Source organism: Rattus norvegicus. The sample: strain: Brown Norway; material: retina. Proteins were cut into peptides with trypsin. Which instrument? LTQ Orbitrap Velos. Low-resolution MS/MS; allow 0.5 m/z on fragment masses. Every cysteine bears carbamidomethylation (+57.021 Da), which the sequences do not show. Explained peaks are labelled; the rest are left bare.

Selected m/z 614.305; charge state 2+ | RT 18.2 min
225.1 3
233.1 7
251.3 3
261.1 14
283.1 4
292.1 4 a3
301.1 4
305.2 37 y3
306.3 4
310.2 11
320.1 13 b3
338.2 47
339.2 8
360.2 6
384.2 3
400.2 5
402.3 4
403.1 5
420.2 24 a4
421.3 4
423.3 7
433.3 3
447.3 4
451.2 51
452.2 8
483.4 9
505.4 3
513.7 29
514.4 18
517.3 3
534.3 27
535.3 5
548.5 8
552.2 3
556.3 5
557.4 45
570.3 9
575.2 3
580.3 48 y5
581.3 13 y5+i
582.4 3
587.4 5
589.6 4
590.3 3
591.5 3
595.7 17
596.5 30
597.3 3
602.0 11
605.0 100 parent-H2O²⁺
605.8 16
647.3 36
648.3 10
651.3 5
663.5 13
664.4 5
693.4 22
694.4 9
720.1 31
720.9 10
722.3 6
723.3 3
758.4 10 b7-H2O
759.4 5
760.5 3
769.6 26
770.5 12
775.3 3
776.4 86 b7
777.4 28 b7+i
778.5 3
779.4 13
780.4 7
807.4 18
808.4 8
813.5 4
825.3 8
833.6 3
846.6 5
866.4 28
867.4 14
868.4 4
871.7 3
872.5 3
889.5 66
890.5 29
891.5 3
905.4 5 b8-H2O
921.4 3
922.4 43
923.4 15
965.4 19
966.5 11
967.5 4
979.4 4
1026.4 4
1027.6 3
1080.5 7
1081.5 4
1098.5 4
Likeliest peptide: MSTKAEQFASK
Posterior probability: 0.98
Intensity explained: 27%
Backbone bonds with an ion: 4 of 10
Protein match: Unc-79 homolog, NALCN channel complex subunit (Unc79, A0A8I5ZJJ4)
Residues: 1-11
Taxon: Rattus norvegicus
Measured neutral mass: 1226.595 Da